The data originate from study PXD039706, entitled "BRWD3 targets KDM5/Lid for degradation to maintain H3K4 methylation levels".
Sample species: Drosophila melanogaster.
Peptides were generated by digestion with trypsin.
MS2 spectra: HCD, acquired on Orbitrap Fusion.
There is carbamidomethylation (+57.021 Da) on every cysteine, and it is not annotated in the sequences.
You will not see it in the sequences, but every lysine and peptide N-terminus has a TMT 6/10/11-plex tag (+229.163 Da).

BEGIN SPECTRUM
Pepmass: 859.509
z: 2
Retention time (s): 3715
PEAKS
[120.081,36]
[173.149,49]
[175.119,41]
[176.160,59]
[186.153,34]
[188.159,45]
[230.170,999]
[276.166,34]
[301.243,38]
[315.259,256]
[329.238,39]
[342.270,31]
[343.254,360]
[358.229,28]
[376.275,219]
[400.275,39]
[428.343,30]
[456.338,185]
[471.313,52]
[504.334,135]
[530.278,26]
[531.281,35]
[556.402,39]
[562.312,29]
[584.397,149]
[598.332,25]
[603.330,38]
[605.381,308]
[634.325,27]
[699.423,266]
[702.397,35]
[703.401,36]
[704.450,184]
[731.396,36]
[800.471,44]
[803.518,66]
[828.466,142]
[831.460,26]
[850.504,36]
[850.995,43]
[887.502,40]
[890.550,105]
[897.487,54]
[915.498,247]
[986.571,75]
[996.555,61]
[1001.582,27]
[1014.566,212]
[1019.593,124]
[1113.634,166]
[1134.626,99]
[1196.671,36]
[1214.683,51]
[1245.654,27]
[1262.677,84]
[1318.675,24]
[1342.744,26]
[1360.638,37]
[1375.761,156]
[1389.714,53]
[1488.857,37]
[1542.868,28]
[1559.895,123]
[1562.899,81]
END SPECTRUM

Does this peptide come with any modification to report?
No, none to report.

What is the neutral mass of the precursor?
The neutral mass is 1717.003 Da, from (m/z − 1.00728) × 2.

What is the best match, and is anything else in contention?
ILQDESVVTQK
Confidence in the match: near certain

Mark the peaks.
230.17 whole tag, 343.25 b1, 605.38 y3, 699.42 b4, 315.26 a1, 915.50 b6, 376.28 y1, 1014.57 b7, 456.34 b2, 704.45 y4, 1113.63 b8, 1375.76 y10, 584.40 b3, 828.47 b5, 504.33 y2, 1019.59 y7, 890.55 y6, 1134.63 y8, 1262.68 y9, 986.57 a7, 803.52 y5, 996.56 b7-H2O, 897.49 b6-H2O, 1214.68 b9, 800.47 a5, 851.00 precursor-NH3++, 887.50 a6, 556.40 a3, 1196.67 b9-H2O, 850.50 precursor-H2O++, 428.34 a2, 1001.58 y7-H2O, 1245.65 y9-NH3, 1342.74 b10

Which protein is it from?
RE33833p (RpL7-like, Q8SYU2), residues 26 to 36.

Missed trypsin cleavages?
None present.